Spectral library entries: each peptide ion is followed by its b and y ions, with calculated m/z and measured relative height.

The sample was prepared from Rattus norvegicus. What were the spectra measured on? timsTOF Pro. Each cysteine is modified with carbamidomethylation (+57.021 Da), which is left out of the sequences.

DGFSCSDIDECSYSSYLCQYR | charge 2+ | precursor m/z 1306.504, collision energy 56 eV
338.182 939 y2
466.241 101 y3
567.187 928 b5
626.271 434 y4
654.219 747 b6
739.356 999 y5
769.246 555 b7
882.330 444 b8
902.419 676 y6
989.451 515 y7
997.357 414 b9
1076.483 252 y8
1126.399 222 b10
1239.546 515 y9
1286.430 272 b11
1326.578 424 y10
1486.609 293 y11

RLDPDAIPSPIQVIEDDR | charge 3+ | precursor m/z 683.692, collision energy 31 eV
385.219 228 b3
405.173 145 y3
437.717 297 y7^2+
439.740 221 b8^2+
534.215 423 y4
542.785 481 y9^2+
586.301 358 y10^2+
588.325 355 b11^2+
597.299 87 b5
634.828 999 y11^2+
647.299 90 y5
652.354 492 b12^2+
668.336 235 b6
701.888 235 b13^2+
746.368 181 y6
781.420 376 b7
784.402 159 y14^2+
874.427 199 y7
965.505 271 b9
987.511 174 y8
1084.563 145 y9
1171.595 134 y10
1268.648 72 y11
1303.700 65 b12

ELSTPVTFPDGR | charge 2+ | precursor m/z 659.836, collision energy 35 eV
232.140 266 y2
431.214 321 b4
444.220 484 y4
591.289 775 y5
692.336 309 y6
791.405 194 y7
888.457 999 y8
989.505 194 y9
1076.537 61 y10
1144.552 67 b11
1189.621 303 y11

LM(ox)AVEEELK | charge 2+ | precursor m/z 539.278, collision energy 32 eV
332.164 245 b3
389.239 202 y3
518.282 999 y4
560.275 219 b5
647.325 574 y5
689.317 464 b6
746.393 911 y6
818.360 105 b7
964.466 377 y8

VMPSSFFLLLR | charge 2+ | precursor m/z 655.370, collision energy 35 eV
288.203 386 y2
401.287 484 y3
514.371 76 y4
649.301 295 b6
661.440 431 y5
808.508 310 y6
895.540 659 y7
982.572 545 y8
1079.625 999 y9

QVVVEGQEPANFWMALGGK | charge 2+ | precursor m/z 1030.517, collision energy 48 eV
228.134 462 b2
261.156 537 y3
327.203 468 b3
374.240 491 y4
426.271 611 b4
445.277 468 y5
555.314 999 b5
576.317 622 y6
612.335 240 b6
740.394 405 b7
762.397 223 y7
869.436 365 b8
909.465 434 y8
966.489 268 b9
1023.508 268 y9
1037.526 411 b10
1094.545 234 y10
1191.598 480 y11
1298.638 108 b12
1320.641 114 y12
1484.717 137 b13
1505.721 160 y14
1634.763 223 y15